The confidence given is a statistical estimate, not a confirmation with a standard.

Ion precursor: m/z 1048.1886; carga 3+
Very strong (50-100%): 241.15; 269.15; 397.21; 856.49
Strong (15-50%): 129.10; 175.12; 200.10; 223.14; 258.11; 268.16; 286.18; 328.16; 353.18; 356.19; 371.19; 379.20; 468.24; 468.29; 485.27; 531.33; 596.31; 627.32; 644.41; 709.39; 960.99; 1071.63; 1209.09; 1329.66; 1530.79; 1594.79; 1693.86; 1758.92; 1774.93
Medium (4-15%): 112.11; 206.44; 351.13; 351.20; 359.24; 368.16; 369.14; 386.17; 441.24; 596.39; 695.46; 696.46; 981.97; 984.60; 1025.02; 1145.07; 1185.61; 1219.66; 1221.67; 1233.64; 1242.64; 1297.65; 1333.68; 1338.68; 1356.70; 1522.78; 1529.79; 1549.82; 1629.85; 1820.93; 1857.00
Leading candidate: (carb)-ELQAQLQEQQVQVEMDMSKPDLTAALR
Chance of being right: 90%
Elemental formula: C131H220N38O47S2
Calculated mass: 3141.5434 Da
Error: +0.2 ppm
Explained intensity: 33%
Bond coverage: 11 of 26
Protein match: Desmin (DES, P17661)
Position in protein: 249-275
Protein's organism: Homo sapiens
Order taken from the database: E1-A4, Q5-L6, E8-V11, Q12-M17, P20-D21, T23-A24, A25-L26
Assigned peaks: 175.12 is y1, 268.16 is int LTA-H2O, 286.18 is int LTA, 328.16 is int QAQ, 353.18 is int LQE-H2O, 356.19 is int QQV, 359.24 is y3, 368.16 is int QEQ-H2O, 371.19 is int LQE, 386.17 is int QEQ, 441.24 is int LQAQ, 531.33 is y5, 644.41 is y6, 856.49 is y8, 984.60 is y9, 1071.63 is y10, 1145.07 is y20++, 1185.61 is y11-NH3, 1209.09 is y21++, 1329.66 is y23++, 1338.68 is b11

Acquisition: The sample analysed here came from Homo sapiens. Sample conditions: clinical group: histologically normal; time: adult; material: rectum; extract: SDS-PAGE gel protein fractionation; method: gel fractionation, LTQ Orbitrap Elite; fraction: 16. Proteolytic enzyme: trypsin. MS/MS fragmentation: HCD.